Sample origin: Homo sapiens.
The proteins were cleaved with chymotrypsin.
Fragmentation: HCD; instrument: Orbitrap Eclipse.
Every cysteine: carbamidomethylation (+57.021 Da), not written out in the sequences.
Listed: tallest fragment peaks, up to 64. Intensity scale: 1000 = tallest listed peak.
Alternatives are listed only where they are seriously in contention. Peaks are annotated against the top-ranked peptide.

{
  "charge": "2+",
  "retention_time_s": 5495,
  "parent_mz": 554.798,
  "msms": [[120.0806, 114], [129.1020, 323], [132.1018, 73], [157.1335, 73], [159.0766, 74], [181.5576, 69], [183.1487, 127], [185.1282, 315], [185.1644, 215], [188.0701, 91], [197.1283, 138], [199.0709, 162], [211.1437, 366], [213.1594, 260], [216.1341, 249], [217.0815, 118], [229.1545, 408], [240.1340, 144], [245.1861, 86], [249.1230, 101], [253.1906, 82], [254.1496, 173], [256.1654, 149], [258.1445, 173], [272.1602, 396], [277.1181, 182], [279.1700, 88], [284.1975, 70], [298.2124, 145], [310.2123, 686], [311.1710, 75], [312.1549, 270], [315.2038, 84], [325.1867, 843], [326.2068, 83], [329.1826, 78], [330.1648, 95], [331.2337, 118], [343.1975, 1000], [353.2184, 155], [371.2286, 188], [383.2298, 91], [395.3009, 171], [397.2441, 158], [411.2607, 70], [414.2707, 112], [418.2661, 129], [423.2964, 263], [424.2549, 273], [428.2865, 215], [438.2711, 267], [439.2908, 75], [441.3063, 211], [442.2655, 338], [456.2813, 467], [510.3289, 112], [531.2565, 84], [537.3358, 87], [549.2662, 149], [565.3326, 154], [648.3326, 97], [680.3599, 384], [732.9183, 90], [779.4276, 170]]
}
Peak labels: y(1) +L at 132.1018, y(3) +KA at 331.2337, y(4) +S at 418.2661, y(5) +F at 565.3326, y(6) +D at 680.3599, y(7) +V at 779.4276, b(2) +ES at 217.0815, b(3) +L at 330.1648, y(2)-H2O at 185.1282, b(2)-H2O at 199.0709, b(3)-H2O at 312.1549, imm F at 120.0806
Candidate peptides:
1) ESLVDFSKAL	0.90
Modified residues: none
Share of listed intensity explained: 16%
Bonds covered: 7 of 9
From protein: Hydroxyacyl-coenzyme A dehydrogenase, mitochondrial (HADH, Q16836)
Location: 195-204